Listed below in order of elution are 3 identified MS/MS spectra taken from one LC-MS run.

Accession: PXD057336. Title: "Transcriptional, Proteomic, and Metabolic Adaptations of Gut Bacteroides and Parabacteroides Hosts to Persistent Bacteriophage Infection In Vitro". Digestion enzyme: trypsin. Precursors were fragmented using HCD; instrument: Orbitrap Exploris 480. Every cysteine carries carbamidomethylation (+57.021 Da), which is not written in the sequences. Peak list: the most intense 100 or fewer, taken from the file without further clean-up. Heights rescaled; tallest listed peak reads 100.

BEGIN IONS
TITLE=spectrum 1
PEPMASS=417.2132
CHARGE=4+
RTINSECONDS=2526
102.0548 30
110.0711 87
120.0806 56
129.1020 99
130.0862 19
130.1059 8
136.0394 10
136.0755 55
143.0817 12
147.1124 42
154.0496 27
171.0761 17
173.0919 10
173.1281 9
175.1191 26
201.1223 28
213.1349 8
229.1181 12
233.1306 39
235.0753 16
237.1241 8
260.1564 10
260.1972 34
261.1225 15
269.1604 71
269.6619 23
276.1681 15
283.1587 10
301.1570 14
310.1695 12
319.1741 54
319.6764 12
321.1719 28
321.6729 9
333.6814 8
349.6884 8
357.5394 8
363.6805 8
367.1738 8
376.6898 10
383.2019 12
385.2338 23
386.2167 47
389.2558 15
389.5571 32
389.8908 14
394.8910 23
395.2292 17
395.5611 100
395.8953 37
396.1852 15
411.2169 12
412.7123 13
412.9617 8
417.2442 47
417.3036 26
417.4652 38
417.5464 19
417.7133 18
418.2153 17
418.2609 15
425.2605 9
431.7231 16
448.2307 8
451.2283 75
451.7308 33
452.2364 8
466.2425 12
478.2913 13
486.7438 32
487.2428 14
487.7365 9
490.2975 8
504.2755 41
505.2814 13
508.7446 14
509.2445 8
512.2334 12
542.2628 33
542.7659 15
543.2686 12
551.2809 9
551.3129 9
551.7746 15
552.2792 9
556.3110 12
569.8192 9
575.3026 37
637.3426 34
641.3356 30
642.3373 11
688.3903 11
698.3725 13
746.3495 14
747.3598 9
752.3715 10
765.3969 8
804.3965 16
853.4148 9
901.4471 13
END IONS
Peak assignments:
imm(E): 102.0548
imm(H): 110.0711
imm(Y): 136.0755
y1: 175.1191
y2: 276.1681
b5^2+: 283.1587
y7^3+: 301.1570
y5^2+: 321.1719
y5^2+ iso1: 321.6729
b7^2+: 383.2019
y3: 389.2558
p-18^4+: 412.7123
p-17^4+: 412.9617
b8^2+: 431.7231
b4-18: 448.2307
y7^2+: 451.2283
y7^2+ iso1: 451.7308
y7^2+ iso2: 452.2364
b4: 466.2425
y8^2+: 486.7438
y8^2+ iso1: 487.2428
y4: 504.2755
y4 iso1: 505.2814
y9-18^2+: 542.2628
y9-18^2+ iso1: 542.7659
y9-18^2+ iso2: 543.2686
y9^2+: 551.2809
y5: 641.3356
y5 iso1: 642.3373
b7: 765.3969
y6: 804.3965
y7: 901.4471
Assignment: HKAEVEAPYHDLTR
Probability: 99%
Next best: none
Modified residues: none | Precursor mass error: -2.0 ppm
Probably co-isolated: SM[Oxidation]YTDPDHLR (3+), giving b2 235.0753, y3 425.2605, y5 637.3426, y6 752.3715, y7 853.4148

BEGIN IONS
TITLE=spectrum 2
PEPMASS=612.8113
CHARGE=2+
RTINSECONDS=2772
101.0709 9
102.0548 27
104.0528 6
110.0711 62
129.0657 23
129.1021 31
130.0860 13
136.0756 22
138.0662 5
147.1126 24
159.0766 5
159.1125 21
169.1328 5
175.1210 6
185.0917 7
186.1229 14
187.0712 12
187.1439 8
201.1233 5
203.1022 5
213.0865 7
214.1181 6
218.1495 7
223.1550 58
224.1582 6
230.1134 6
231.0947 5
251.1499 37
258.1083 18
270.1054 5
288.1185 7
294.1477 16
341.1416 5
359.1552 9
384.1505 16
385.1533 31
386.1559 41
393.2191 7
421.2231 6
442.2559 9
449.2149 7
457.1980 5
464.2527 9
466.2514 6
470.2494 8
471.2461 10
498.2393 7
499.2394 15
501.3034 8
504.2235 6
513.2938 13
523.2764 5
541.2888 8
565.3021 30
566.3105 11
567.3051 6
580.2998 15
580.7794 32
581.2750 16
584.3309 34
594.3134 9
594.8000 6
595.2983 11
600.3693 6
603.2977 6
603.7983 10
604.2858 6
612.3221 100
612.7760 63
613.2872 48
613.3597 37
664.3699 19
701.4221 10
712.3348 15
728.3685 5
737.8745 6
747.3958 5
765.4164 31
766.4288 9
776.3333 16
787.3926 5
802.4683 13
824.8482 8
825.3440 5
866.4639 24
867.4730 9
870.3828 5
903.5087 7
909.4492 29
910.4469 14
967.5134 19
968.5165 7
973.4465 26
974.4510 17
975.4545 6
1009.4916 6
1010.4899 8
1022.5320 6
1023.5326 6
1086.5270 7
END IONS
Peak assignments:
a2: 101.0709
imm(E): 102.0548
imm(M): 104.0528
b2: 129.0657
y1-18: 129.1021
y1-17: 130.0860
y1: 147.1126
a3: 230.1134
b3: 258.1083
int GET: 288.1185
y2: 294.1477
b4-18: 341.1416
b4: 359.1552
y3: 393.2191
y4: 464.2527
y5-64: 501.3034
y5: 565.3021
y5 iso1: 566.3105
y6-64: 600.3693
p-18^2+: 603.7983
y6: 664.3699
y7-64: 701.4221
y7: 765.4164
y8-64: 802.4683
y8: 866.4639
y8 iso1: 867.4730
y9-64: 903.5087
y9: 967.5134
y9 iso1: 968.5165
Assignment: AGETTTVTAVM[Oxidation]K
Probability: 99%
Next best: none
Modified residues: oxidation on M11 | Precursor mass error: +1.1 ppm | Protein: Alpha-galactosidase NEW3 domain-containing protein (DWX27_05230, A0A3E4L158) | Residues: 309-320

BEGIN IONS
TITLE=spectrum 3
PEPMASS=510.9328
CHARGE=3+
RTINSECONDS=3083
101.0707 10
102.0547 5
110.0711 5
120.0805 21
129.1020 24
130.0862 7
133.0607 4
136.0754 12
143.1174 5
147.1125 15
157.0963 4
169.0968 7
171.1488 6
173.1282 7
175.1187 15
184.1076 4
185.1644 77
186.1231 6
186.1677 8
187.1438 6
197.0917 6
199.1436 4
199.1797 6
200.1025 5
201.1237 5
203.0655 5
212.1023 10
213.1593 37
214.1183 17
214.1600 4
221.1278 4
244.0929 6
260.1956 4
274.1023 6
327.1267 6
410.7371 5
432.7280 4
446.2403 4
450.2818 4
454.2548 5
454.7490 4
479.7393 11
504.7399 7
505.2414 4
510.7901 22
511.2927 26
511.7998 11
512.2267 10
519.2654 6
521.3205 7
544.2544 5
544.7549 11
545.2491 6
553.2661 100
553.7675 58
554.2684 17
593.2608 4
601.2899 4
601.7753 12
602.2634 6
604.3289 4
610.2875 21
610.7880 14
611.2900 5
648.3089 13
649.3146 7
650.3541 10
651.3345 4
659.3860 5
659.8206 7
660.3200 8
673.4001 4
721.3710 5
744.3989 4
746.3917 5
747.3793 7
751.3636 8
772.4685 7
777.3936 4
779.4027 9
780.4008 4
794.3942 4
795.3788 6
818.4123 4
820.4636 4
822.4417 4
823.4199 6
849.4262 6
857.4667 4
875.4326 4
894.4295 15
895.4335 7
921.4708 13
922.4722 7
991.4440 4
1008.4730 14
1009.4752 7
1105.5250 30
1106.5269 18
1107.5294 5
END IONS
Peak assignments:
imm(E): 102.0547
imm(F): 120.0805
int VV-28: 171.1488
y1: 175.1187
int NP-28: 184.1076
a2: 185.1644
int VN-28: 186.1231
a2 iso1: 186.1677
int VV: 199.1436
int NP: 212.1023
b2: 213.1593
int VN: 214.1183
b2 iso1: 214.1600
int PND: 327.1267
y3: 450.2818
y8^2+: 504.7399
y8^2+ iso1: 505.2414
y4: 521.3205
y9-17^2+: 544.7549
y9^2+: 553.2661
y9^2+ iso1: 553.7675
y9^2+ iso2: 554.2684
y10-17^2+: 601.7753
y10^2+: 610.2875
y10^2+ iso1: 610.7880
y10^2+ iso2: 611.2900
y5: 650.3541
y11^2+: 659.8206
y11^2+ iso1: 660.3200
y6: 779.4027
y6 iso1: 780.4008
y7: 894.4295
y7 iso1: 895.4335
y8-17: 991.4440
y8: 1008.4730
y8 iso1: 1009.4752
y9: 1105.5250
y9 iso1: 1106.5269
y9 iso2: 1107.5294
Assignment: LVVNPNDEEAFKR
Probability: 99%
Next best: none
Modified residues: none | Precursor mass error: -4.7 ppm